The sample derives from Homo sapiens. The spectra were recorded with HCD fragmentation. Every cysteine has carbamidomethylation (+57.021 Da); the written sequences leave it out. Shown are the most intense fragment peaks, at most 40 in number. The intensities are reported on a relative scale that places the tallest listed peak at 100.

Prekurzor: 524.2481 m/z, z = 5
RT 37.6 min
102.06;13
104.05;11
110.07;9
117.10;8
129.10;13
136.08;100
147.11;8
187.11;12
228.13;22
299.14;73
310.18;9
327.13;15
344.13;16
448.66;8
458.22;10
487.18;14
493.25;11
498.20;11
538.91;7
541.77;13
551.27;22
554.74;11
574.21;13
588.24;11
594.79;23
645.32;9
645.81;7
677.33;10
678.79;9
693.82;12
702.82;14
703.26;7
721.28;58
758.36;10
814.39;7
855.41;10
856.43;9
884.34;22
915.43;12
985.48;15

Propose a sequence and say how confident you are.
VQLKEEEEPMDTSSVTHTEHYK
P(correct): 0.99
Alternatives: none close

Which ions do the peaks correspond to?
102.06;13 immonium E
104.05;11 immonium M
110.07;9 immonium H
117.10;8 none
129.10;13 y1-H2O
136.08;100 immonium Y
147.11;8 y1
187.11;12 internal SV
228.13;22 b2
299.14;73 none
310.18;9 y2
327.13;15 none
344.13;16 internal PMD
448.66;8 none
458.22;10 y7 2+
487.18;14 none
493.25;11 b8 2+
498.20;11 none
538.91;7 none
541.77;13 b9 2+
551.27;22 y9 2+
554.74;11 none
574.21;13 none
588.24;11 none
594.79;23 y10 2+
645.32;9 none
645.81;7 none
677.33;10 y5
678.79;9 none
693.82;12 y12-H2O 2+
702.82;14 y12 2+
703.26;7 none
721.28;58 none
758.36;10 none
814.39;7 y6
855.41;10 none
856.43;9 b7
884.34;22 none
915.43;12 y7
985.48;15 b8

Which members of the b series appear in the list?
b2, b7, b8 and b9.